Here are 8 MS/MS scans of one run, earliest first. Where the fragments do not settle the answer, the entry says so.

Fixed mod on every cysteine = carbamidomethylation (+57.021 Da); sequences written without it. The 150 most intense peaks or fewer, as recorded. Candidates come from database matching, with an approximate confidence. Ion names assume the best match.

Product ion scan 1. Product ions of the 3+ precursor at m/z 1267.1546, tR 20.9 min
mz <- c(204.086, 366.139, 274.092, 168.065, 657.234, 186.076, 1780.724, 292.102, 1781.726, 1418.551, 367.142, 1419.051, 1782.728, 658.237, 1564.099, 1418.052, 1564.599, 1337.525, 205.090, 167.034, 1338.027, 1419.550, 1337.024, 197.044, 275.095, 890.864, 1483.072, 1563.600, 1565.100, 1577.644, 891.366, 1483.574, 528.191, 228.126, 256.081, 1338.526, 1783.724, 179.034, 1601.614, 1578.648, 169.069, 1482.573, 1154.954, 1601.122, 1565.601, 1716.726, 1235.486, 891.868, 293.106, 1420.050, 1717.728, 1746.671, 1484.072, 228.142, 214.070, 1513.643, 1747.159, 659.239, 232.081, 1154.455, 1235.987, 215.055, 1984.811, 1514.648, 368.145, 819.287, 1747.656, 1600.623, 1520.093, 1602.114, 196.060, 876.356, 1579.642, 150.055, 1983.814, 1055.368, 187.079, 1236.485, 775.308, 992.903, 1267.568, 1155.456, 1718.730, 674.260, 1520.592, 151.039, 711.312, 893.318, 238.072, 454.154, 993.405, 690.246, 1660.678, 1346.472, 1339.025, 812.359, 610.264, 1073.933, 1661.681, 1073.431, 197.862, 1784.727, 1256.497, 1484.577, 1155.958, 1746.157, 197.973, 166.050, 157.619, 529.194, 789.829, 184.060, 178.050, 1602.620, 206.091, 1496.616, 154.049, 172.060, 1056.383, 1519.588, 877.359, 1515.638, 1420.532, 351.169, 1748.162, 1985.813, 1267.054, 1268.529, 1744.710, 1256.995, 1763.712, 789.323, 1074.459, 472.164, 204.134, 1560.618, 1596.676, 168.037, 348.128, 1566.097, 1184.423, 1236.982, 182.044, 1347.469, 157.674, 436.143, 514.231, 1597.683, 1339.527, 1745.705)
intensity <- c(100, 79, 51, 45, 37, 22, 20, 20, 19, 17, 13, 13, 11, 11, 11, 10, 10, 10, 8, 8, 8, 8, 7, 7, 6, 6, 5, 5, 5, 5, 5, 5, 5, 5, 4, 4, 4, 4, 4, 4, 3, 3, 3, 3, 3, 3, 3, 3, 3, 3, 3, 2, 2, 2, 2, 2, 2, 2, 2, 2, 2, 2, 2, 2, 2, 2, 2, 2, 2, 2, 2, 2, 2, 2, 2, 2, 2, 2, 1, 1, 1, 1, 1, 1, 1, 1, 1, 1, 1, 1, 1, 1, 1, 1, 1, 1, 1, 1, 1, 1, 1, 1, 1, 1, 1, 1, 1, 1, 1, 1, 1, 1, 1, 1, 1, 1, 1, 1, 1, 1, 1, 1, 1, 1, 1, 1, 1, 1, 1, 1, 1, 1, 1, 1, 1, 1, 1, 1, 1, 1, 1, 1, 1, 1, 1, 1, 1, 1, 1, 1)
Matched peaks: 674.260 y5; 775.308 y6 +T; 876.356 y7 +T; 610.264 y5-CH4SO; 711.312 y6-CH4SO; 812.359 y7-CH4SO; 168.065 ox HexNAc-2H2O; 186.076 ox HexNAc-H2O; 204.086 ox HexNAc; 274.092 ox NeuAc-H2O; 292.102 ox NeuAc; 366.139 ox HexHexNAc; 528.191 ox Hex2HexNAc; 657.234 ox HexHexNAcNeuAc; 890.864 Y1^2; 1073.431 Y3^2; 1154.455 Y4^2; 1235.486 Y5^2; 1577.644 Y0; 1780.724 Y1; 1983.814 Y2; 169.069 ox HexNAc-2H2O isotope; 187.079 ox HexNAc-H2O isotope; 205.090 ox HexNAc isotope; 206.091 ox HexNAc 2nd isotope; 275.095 ox NeuAc-H2O isotope; 293.106 ox NeuAc isotope; 367.142 ox HexHexNAc isotope; 368.145 ox HexHexNAc 2nd isotope; 529.194 ox Hex2HexNAc isotope; 658.237 ox HexHexNAcNeuAc isotope; 659.239 ox HexHexNAcNeuAc 2nd isotope; 877.359 y7 isotope; 891.366 Y1^2 isotope; 891.868 Y1^2 2nd isotope; 1073.933 Y3^2 isotope; 1154.954 Y4^2 isotope; 1155.456 Y4^2 2nd isotope; 1155.958 Y4^2 3rd isotope; 1235.987 Y5^2 isotope; 1236.485 Y5^2 2nd isotope; 1236.982 Y5^2 3rd isotope; 1578.648 Y0 isotope; 1579.642 Y0 2nd isotope; 1781.726 Y1 isotope; 1782.728 Y1 2nd isotope; 1783.724 Y1 3rd isotope; 1984.811 Y2 isotope; 1985.813 Y2 2nd isotope
Best candidate: ISEENETTCYM(ox)GK plus an N-glycan near 2222 Da; its composition is open
Reliability: 0.90

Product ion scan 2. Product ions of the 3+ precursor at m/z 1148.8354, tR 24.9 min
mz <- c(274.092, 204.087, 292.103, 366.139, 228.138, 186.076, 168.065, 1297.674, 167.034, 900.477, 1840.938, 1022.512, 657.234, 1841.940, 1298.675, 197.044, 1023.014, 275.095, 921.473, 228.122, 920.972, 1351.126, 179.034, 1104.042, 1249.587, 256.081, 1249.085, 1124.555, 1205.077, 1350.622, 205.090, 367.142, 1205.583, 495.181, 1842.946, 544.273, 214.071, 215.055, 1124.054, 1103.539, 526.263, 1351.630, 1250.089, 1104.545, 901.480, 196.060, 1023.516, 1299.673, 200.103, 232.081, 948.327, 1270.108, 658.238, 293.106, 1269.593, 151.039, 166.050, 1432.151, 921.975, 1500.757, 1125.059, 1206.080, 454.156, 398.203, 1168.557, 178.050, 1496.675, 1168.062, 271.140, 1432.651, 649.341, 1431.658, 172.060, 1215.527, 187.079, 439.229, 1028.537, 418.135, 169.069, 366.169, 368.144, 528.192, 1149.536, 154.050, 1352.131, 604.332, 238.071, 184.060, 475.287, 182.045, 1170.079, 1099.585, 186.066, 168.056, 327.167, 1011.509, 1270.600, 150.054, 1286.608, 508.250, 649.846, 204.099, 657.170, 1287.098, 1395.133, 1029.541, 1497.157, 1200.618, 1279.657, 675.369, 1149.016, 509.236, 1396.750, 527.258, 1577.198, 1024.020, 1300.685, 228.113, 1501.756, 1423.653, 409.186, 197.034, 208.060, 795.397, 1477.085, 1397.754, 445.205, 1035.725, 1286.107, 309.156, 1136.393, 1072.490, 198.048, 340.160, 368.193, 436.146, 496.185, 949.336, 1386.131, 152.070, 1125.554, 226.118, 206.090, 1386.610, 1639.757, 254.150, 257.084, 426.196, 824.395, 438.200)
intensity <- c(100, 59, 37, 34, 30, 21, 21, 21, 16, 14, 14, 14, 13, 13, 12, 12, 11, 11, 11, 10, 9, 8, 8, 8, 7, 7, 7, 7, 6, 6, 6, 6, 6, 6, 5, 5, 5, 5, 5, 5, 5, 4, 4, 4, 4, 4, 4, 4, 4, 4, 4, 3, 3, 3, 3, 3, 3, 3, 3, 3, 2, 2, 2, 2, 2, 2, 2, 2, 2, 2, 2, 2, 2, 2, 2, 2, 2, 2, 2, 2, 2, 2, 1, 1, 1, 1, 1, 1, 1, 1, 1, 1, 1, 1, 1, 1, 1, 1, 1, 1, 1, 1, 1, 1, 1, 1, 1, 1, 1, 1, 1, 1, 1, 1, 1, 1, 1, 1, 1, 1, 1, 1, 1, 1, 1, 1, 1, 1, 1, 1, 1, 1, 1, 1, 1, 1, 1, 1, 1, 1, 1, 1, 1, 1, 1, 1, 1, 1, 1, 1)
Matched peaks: 475.287 y5; 604.332 y6 +E; 675.369 y7 +A; 900.477 y9 +PQ; 1028.537 y10 +Q; 1099.585 y11 +A; 1200.618 y12 +T; 1297.674 y13 +P; 649.341 y13^2; 1396.750 y14 +V; 200.103 b2 +AQ; 271.140 b3 +A; 544.273 b6 +SSV; 1011.509 y10-NH3; 1279.657 y13-H2O; 526.263 b6-H2O; 168.065 ox HexNAc-2H2O; 186.076 ox HexNAc-H2O; 204.087 ox HexNAc; 274.092 ox NeuAc-H2O; 292.103 ox NeuAc; 366.139 ox HexHexNAc; 528.192 ox Hex2HexNAc; 657.234 ox HexHexNAcNeuAc; 920.972 Y0^2; 1022.512 Y1^2; 1840.938 Y0; 226.118 QP internal; 398.203 PTAQ internal; 426.196 PQAE internal; 169.069 ox HexNAc-2H2O isotope; 187.079 ox HexNAc-H2O isotope; 205.090 ox HexNAc isotope; 275.095 ox NeuAc-H2O isotope; 293.106 ox NeuAc isotope; 367.142 ox HexHexNAc isotope; 368.144 ox HexHexNAc 2nd isotope; 649.846 y13^2 isotope; 658.238 ox HexHexNAcNeuAc isotope; 901.480 y9 isotope; 921.473 Y0^2 isotope; 921.975 Y0^2 2nd isotope; 1023.014 Y1^2 isotope; 1023.516 Y1^2 2nd isotope; 1024.020 Y1^2 3rd isotope; 1029.541 y10 isotope; 1298.675 y13 isotope; 1299.673 y13 2nd isotope; 1300.685 y13 3rd isotope; 1397.754 y14 isotope; 1841.940 Y0 isotope; 1842.946 Y0 2nd isotope
Best candidate: AQASSVPTAQPQAEGSLAK, carrying O-linked sugar of composition HexNAc2Hex2NeuAc3 (+1603.551 Da) at an undetermined site
Reliability: 0.90

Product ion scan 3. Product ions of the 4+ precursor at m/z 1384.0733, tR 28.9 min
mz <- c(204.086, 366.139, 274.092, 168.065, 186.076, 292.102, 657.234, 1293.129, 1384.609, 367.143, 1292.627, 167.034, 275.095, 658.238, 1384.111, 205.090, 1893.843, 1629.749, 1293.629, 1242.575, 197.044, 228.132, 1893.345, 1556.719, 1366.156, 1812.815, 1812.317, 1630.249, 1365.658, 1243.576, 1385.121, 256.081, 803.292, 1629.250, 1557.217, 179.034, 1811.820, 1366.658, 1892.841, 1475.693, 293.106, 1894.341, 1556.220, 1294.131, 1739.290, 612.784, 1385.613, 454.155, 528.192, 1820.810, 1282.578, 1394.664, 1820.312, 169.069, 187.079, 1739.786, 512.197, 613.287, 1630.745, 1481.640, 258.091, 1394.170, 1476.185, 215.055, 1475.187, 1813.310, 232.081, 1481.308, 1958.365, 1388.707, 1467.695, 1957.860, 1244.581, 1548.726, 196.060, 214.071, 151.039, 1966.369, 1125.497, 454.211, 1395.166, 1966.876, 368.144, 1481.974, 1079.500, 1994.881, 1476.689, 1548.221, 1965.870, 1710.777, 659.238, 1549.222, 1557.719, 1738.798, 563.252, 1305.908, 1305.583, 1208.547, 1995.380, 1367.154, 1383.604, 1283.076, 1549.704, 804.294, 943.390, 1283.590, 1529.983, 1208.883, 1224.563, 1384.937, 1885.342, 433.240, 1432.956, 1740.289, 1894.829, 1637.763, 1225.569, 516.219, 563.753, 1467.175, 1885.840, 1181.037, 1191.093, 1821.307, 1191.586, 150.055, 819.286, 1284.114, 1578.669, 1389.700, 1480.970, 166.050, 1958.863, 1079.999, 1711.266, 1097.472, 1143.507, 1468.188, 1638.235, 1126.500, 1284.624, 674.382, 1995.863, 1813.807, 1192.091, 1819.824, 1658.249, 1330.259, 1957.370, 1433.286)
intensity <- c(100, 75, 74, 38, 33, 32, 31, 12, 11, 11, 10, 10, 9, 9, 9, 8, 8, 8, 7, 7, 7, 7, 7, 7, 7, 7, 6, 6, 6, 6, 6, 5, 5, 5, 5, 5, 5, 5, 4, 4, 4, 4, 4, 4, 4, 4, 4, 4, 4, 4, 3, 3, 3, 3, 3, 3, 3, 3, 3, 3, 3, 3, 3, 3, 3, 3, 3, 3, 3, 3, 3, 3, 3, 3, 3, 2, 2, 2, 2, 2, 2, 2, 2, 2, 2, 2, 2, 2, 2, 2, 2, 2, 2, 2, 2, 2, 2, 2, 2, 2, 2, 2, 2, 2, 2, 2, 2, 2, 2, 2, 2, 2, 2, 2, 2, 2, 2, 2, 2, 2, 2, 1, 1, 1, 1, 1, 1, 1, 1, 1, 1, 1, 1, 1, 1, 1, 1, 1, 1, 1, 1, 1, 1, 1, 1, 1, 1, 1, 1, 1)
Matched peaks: no ion series assigned
Best candidate: no confident match

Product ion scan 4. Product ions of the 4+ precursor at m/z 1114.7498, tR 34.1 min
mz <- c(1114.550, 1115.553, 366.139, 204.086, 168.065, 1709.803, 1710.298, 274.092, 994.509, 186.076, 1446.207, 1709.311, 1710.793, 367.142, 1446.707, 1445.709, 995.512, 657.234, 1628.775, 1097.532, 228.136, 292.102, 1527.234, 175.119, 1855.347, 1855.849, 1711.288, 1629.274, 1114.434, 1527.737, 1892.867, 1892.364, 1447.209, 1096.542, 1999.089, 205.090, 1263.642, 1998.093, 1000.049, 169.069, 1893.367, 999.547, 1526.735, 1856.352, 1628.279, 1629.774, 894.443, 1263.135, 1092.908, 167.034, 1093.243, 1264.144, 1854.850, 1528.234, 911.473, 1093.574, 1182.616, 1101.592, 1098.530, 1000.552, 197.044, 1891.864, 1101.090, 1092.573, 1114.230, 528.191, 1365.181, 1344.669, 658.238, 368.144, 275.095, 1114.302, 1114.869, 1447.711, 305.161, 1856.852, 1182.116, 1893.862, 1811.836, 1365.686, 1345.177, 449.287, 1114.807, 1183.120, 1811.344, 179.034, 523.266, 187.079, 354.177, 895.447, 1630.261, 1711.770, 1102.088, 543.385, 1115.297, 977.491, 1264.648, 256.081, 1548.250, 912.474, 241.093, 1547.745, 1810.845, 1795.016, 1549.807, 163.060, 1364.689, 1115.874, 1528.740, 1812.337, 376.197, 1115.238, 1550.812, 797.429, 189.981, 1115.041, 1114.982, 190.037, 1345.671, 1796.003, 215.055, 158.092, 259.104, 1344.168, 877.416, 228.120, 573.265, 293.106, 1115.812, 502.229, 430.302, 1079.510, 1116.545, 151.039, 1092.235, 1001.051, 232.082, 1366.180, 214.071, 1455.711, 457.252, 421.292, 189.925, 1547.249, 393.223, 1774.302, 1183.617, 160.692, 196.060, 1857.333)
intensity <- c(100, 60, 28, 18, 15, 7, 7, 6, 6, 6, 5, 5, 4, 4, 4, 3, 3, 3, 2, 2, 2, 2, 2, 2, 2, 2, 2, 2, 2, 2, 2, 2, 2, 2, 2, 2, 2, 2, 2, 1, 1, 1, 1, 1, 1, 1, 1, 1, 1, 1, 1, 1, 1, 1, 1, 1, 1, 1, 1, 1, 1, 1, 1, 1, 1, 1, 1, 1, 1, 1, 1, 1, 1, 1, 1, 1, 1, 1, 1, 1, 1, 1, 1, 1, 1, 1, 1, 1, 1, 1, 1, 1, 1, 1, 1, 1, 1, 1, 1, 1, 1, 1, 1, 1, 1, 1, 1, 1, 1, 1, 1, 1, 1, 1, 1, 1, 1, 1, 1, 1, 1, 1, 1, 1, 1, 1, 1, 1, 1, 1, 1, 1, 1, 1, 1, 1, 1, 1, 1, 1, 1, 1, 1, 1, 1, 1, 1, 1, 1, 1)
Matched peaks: no ion series assigned
Best candidate: unassigned

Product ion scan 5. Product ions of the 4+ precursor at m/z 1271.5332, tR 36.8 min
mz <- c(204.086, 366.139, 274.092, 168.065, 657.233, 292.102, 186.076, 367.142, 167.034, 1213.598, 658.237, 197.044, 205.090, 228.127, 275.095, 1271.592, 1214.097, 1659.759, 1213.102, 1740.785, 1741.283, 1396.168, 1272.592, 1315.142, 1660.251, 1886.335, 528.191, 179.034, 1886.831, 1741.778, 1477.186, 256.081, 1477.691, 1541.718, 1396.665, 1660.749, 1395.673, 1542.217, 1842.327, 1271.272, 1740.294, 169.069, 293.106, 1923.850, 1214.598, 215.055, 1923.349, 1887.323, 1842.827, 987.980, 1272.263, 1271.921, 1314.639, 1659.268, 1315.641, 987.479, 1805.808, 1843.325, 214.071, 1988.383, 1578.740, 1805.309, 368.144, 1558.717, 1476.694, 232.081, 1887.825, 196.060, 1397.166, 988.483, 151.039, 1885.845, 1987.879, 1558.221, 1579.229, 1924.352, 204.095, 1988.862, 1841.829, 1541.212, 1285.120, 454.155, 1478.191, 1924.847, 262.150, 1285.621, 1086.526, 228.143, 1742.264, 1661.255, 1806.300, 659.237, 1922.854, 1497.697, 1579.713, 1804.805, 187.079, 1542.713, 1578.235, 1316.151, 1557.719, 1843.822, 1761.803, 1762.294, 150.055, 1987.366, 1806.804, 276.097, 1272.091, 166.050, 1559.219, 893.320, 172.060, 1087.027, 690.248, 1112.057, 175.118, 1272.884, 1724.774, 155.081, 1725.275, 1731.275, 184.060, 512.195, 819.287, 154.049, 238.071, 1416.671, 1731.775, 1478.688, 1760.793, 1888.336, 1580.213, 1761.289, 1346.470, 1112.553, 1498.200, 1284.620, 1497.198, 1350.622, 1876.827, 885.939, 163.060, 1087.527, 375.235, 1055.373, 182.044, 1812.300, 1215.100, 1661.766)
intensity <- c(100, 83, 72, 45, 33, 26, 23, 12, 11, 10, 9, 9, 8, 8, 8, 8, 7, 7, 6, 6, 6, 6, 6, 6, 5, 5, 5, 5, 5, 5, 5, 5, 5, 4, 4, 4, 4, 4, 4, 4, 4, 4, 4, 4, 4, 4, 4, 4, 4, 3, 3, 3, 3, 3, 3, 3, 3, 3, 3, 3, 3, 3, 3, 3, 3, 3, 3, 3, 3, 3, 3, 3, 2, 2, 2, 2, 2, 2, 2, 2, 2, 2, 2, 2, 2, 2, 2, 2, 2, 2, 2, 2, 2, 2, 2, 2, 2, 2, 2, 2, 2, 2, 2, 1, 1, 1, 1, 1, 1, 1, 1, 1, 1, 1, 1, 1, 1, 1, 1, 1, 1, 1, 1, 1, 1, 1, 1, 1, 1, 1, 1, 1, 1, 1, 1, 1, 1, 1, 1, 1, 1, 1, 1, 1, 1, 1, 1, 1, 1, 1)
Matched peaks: no ion series assigned
Best candidate: unassigned

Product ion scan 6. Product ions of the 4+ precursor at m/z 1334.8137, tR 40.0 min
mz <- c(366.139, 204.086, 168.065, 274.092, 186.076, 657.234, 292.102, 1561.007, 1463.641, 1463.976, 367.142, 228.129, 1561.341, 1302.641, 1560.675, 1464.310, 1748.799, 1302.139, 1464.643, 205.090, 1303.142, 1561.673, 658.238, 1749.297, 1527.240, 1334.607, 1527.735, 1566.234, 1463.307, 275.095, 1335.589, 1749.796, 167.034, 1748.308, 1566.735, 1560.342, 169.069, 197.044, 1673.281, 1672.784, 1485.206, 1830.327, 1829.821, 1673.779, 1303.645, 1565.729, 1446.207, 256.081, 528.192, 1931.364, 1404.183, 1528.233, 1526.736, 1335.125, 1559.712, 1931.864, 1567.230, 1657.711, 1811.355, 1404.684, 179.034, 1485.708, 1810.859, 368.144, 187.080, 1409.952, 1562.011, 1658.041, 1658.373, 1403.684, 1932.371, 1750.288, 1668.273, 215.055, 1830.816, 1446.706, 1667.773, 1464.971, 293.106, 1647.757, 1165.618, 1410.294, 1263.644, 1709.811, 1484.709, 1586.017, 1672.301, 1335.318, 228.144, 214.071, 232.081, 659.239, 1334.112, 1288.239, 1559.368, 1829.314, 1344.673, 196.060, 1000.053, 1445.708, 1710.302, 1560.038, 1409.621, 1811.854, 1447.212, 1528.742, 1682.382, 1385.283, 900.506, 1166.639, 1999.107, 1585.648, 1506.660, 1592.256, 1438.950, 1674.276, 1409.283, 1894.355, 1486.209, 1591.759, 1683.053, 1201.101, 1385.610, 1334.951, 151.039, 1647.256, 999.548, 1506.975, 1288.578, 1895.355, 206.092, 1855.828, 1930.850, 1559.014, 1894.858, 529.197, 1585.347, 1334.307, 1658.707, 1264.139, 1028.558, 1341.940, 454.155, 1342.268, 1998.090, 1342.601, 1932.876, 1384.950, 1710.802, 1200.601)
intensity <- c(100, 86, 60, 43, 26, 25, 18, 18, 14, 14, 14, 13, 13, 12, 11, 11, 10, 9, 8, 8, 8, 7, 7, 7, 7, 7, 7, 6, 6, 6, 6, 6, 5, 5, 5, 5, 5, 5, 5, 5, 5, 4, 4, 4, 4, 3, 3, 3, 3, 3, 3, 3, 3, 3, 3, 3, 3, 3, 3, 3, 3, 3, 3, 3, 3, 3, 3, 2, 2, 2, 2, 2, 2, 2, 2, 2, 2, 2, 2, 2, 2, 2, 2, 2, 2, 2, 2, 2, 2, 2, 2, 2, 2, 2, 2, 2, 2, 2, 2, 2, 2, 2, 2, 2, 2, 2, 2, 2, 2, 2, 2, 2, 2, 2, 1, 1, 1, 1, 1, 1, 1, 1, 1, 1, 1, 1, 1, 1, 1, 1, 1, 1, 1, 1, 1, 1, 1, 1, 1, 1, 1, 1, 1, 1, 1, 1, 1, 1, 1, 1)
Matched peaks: 900.506 y7; 1028.558 y8 +Q; 1165.618 y9 +H; 168.065 ox HexNAc-2H2O; 186.076 ox HexNAc-H2O; 204.086 ox HexNAc; 274.092 ox NeuAc-H2O; 292.102 ox NeuAc; 366.139 ox HexHexNAc; 528.192 ox Hex2HexNAc; 657.234 ox HexHexNAcNeuAc; 1200.601 Y0^2; 1302.139 Y1^2; 1403.684 Y2^2; 1484.709 Y3^2; 1565.729 Y4^2; 169.069 ox HexNAc-2H2O isotope; 187.080 ox HexNAc-H2O isotope; 205.090 ox HexNAc isotope; 206.092 ox HexNAc 2nd isotope; 275.095 ox NeuAc-H2O isotope; 293.106 ox NeuAc isotope; 367.142 ox HexHexNAc isotope; 368.144 ox HexHexNAc 2nd isotope; 529.197 ox Hex2HexNAc isotope; 658.238 ox HexHexNAcNeuAc isotope; 659.239 ox HexHexNAcNeuAc 2nd isotope; 1201.101 Y0^2 isotope; 1302.641 Y1^2 isotope; 1303.142 Y1^2 2nd isotope; 1303.645 Y1^2 3rd isotope; 1404.183 Y2^2 isotope; 1404.684 Y2^2 2nd isotope; 1485.206 Y3^2 isotope; 1485.708 Y3^2 2nd isotope; 1486.209 Y3^2 3rd isotope; 1566.234 Y4^2 isotope; 1566.735 Y4^2 2nd isotope; 1567.230 Y4^2 3rd isotope
Best candidate: FN(HexNAc6Hex7NeuAc2)LTETSEAEIHQSFQHLLR as its M+1 isotope
Reliability: 0.90

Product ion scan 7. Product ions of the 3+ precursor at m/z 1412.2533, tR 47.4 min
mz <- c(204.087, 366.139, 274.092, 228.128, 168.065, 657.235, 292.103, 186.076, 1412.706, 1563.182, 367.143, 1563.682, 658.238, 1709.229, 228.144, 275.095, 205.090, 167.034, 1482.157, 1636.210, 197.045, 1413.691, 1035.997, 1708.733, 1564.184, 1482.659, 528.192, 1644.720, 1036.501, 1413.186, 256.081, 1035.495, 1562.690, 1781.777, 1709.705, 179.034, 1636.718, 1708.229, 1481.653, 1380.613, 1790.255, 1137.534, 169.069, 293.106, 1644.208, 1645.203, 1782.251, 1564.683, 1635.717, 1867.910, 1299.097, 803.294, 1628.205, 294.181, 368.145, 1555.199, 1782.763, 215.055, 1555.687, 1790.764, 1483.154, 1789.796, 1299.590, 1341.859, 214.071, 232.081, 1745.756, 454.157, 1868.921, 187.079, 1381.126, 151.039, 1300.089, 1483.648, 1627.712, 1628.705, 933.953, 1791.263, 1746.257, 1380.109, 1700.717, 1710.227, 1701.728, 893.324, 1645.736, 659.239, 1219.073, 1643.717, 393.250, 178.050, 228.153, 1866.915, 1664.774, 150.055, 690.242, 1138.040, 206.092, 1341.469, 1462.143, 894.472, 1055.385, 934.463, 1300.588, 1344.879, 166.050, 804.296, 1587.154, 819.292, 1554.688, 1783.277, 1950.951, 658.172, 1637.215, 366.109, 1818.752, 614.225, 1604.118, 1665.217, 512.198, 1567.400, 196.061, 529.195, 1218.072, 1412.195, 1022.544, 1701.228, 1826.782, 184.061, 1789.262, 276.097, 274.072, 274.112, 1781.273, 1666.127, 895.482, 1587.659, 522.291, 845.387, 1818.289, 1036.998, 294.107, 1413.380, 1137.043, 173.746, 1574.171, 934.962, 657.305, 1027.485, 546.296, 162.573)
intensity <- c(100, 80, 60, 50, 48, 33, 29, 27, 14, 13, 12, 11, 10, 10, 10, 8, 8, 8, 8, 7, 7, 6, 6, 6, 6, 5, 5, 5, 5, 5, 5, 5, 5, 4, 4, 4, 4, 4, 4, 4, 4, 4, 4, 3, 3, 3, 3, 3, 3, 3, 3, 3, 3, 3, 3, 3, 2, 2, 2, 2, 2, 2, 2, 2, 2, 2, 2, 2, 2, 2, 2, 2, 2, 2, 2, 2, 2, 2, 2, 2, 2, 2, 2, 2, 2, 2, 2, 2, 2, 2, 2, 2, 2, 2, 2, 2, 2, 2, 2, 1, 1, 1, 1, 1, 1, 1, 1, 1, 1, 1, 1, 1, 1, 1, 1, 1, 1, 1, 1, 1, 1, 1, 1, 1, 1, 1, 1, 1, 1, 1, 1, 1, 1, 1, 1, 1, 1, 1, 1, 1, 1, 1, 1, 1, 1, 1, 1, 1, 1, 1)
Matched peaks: 294.181 y2 +FK; 393.250 y3 +V; 522.291 y4 +E; 894.472 y7 +QLM; 1022.544 y8 +Q; 845.387 b8; 614.225 b6-NH3; 168.065 ox HexNAc-2H2O; 186.076 ox HexNAc-H2O; 204.087 ox HexNAc; 274.092 ox NeuAc-H2O; 292.103 ox NeuAc; 366.139 ox HexHexNAc; 512.198 ox HexHexNAcFuc; 528.192 ox Hex2HexNAc; 657.235 ox HexHexNAcNeuAc; 933.953 Y0^2; 1035.495 Y1^2; 1218.072 Y3^2; 1299.097 Y4^2; 1380.109 Y5^2; 1866.915 Y0; 169.069 ox HexNAc-2H2O isotope; 187.079 ox HexNAc-H2O isotope; 205.090 ox HexNAc isotope; 206.092 ox HexNAc 2nd isotope; 275.095 ox NeuAc-H2O isotope; 276.097 ox NeuAc-H2O 2nd isotope; 293.106 ox NeuAc isotope; 294.107 ox NeuAc 2nd isotope; 367.143 ox HexHexNAc isotope; 368.145 ox HexHexNAc 2nd isotope; 529.195 ox Hex2HexNAc isotope; 658.238 ox HexHexNAcNeuAc isotope; 659.239 ox HexHexNAcNeuAc 2nd isotope; 895.482 y7 isotope; 934.463 Y0^2 isotope; 934.962 Y0^2 2nd isotope; 1035.997 Y1^2 isotope; 1036.501 Y1^2 2nd isotope; 1036.998 Y1^2 3rd isotope; 1299.590 Y4^2 isotope; 1300.089 Y4^2 2nd isotope; 1300.588 Y4^2 3rd isotope; 1380.613 Y5^2 isotope; 1867.910 Y0 isotope; 1868.921 Y0 2nd isotope
Best candidate: LGACNDTLQQLMEVFK plus an N-glycan near 2368 Da; its composition is open
Reliability: 0.90

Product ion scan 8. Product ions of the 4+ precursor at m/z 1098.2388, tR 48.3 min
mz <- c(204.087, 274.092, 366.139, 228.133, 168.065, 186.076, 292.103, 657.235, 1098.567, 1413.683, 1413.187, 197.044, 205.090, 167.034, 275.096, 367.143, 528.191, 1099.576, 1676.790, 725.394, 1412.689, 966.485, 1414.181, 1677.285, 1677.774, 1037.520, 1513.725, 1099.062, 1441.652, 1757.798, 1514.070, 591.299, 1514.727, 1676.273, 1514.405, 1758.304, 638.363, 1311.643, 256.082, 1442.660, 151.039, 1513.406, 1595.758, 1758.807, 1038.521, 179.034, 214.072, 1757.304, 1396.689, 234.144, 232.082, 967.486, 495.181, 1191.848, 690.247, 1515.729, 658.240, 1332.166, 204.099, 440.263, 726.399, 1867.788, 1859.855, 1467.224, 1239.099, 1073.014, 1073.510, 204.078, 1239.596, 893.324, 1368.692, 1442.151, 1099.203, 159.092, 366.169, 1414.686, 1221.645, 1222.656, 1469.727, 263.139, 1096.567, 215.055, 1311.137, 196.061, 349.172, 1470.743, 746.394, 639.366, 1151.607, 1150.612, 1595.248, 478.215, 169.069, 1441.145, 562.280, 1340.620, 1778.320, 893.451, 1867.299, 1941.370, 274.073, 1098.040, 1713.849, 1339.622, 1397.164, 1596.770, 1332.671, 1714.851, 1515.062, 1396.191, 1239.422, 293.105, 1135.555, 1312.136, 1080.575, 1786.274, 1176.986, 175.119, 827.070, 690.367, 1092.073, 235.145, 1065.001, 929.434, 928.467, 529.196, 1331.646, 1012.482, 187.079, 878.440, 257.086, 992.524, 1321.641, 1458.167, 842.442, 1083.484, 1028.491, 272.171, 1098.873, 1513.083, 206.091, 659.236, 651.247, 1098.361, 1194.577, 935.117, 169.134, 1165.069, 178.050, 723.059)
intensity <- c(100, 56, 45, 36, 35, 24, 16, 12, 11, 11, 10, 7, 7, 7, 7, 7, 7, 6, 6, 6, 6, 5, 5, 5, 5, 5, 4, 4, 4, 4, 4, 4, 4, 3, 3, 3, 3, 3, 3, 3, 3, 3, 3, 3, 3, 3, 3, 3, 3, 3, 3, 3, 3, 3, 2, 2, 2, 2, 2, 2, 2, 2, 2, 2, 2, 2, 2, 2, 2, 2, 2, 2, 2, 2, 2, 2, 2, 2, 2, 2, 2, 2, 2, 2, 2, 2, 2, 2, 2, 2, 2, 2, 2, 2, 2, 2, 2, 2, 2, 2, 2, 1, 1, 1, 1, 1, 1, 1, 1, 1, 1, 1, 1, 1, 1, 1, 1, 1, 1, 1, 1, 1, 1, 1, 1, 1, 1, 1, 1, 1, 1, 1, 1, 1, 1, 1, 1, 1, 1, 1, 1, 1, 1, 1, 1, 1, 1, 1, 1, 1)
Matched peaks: 234.144 y2 +SK; 349.172 y3 +D; 478.215 y4 +E; 591.299 y5 +L; 690.367 y6 +V; 878.440 y8 +ST; 1396.689 y13; 263.139 b2 +VY; 1321.641 b11-NH3; 235.145 a2; 168.065 ox HexNAc-2H2O; 186.076 ox HexNAc-H2O; 204.087 ox HexNAc; 366.139 ox HexHexNAc; 528.191 ox Hex2HexNAc; 1311.137 Y0^2; 1412.689 Y1^2; 1595.248 Y3^2; 1676.273 Y4^2; 1757.304 Y5^2; 169.069 ox HexNAc-2H2O isotope; 187.079 ox HexNAc-H2O isotope; 205.090 ox HexNAc isotope; 206.091 ox HexNAc 2nd isotope; 367.143 ox HexHexNAc isotope; 529.196 ox Hex2HexNAc isotope; 1311.643 Y0^2 isotope; 1312.136 Y0^2 2nd isotope; 1413.187 Y1^2 isotope; 1413.683 Y1^2 2nd isotope; 1414.181 Y1^2 3rd isotope; 1595.758 Y3^2 isotope; 1757.798 Y5^2 isotope; 1758.304 Y5^2 2nd isotope; 1758.807 Y5^2 3rd isotope
Best candidate: VYLQGLIDCYLFGNSSTVLEDSK carrying about 1769 Da of N-glycan of unsettled composition
Reliability: 0.90

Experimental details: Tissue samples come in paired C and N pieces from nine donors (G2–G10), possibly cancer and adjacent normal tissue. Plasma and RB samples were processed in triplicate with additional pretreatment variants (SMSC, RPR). Experimental condition: material: serum. Protease for the digest: trypsin. The fragmentation method was HCD.